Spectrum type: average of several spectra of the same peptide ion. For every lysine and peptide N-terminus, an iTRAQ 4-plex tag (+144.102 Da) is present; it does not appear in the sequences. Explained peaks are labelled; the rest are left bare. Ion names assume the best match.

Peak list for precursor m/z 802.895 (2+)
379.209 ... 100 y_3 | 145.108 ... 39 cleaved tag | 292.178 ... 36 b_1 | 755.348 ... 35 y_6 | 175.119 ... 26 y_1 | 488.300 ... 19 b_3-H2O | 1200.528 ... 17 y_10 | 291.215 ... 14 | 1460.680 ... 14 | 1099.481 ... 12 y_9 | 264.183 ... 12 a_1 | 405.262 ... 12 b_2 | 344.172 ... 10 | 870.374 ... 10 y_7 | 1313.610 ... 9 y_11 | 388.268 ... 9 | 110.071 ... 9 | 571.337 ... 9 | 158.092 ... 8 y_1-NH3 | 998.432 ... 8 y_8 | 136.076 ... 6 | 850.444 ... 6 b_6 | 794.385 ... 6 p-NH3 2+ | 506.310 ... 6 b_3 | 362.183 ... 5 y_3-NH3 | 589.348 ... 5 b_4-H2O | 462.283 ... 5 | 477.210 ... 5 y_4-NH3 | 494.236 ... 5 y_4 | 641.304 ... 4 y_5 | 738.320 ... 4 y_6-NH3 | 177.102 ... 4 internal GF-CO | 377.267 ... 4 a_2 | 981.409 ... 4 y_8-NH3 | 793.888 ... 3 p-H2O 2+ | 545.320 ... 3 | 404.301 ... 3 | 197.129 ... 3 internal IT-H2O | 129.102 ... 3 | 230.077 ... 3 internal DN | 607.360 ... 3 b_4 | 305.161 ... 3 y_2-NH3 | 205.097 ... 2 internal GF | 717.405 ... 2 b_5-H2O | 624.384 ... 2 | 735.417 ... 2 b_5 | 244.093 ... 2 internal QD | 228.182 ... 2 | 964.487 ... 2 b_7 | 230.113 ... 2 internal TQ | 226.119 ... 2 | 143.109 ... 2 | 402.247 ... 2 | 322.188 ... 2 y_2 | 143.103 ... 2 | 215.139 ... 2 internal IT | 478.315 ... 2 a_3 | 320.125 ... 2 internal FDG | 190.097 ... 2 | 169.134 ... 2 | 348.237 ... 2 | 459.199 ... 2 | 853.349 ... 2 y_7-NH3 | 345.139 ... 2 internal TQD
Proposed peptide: FITTQDNFDGFR (secure)
Modifications: only the fixed ones; Formula: C70[13C]3H105N18[15N]O22; Matched intensity: 81%; Bonds covered: 11 of 11; Order not fixed by the main ion series: none

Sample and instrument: The sample was prepared from Plasmodium falciparum. Fragmentation mode: HCD.